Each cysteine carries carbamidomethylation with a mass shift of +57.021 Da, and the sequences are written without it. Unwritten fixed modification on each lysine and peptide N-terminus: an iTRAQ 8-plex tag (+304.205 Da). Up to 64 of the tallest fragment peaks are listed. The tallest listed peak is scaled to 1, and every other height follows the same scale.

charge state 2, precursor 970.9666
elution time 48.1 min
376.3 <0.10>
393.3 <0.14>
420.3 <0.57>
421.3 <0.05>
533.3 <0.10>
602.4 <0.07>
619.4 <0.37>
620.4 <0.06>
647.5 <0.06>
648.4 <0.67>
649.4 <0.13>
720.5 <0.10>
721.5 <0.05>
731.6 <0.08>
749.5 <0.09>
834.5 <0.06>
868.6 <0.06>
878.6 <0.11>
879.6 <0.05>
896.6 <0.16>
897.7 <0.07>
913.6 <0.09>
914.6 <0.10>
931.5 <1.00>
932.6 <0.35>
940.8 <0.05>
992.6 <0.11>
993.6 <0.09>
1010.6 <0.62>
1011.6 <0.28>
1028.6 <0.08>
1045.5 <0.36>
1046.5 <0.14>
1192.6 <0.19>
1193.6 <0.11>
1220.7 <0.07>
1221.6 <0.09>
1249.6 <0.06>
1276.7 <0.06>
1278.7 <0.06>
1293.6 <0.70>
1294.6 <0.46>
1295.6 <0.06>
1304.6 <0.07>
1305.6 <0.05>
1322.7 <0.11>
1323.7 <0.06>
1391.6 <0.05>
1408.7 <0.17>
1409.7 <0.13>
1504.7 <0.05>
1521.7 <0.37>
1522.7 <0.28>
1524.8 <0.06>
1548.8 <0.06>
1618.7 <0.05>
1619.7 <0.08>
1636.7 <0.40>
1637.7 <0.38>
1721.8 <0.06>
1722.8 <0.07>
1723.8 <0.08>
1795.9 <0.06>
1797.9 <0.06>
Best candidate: DLDTFNPNTPEW[Dioxidation]R
Match confidence: 0.90
Could also be: none found
Mods: dioxidation on W12; Molecular formula: C78[13C]7H125N22[15N]O29; Calculated mass: 1939.9219 Da; Precursor mass error: -1.7 ppm; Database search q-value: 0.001; Protein: Sortilin-related VPS10 domain containing receptor 2 (Sorcs2, D3ZW09); Residues: 974-986; Observed mass: 1939.919 Da
Annotation: 376.3 [y2-17]; 393.3 [y2]; 420.3 [b1]; 421.3 [b1 iso1]; 533.3 [b2]; 602.4 [y4-17]; 619.4 [y4]; 647.5 [y10^2+]; 648.4 [b3]; 649.4 [b3 iso1]; 720.5 [y5]; 731.6 [b4-18]; 749.5 [b4]; 834.5 [y6]; 868.6 [a5]; 878.6 [b5-18]; 879.6 [b5-18 iso1]; 896.6 [b5]; 897.7 [b5 iso1]; 913.6 [y7-18]; 931.5 [y7]; 932.6 [y7 iso1]; 992.6 [b6-18]; 1010.6 [b6]; 1011.6 [b6 iso1]; 1028.6 [y8-17]; 1045.5 [y8]; 1046.5 [y8 iso1]; 1192.6 [y9]; 1193.6 [y9 iso1]; 1221.6 [b8]; 1276.7 [y10-17]; 1293.6 [y10]; 1294.6 [y10 iso1]; 1304.6 [b9-18]; 1322.7 [b9]; 1323.7 [b9 iso1]; 1391.6 [y11-17]; 1408.7 [y11]; 1409.7 [y11 iso1]; 1504.7 [y12-17]; 1521.7 [y12]; 1522.7 [y12 iso1]; 1548.8 [b11]

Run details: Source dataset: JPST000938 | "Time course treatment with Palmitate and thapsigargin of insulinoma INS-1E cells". Sampled organism(s): Rattus rattus. Recorded for this sample: material: INS-1E insulinoma cells; strain: INS-1E. Proteins were proteolysed with trypsin. Spectra were acquired by CID fragmentation; the instrument was LTQ Orbitrap Velos. Fragment m/z values are accurate only to about 0.5.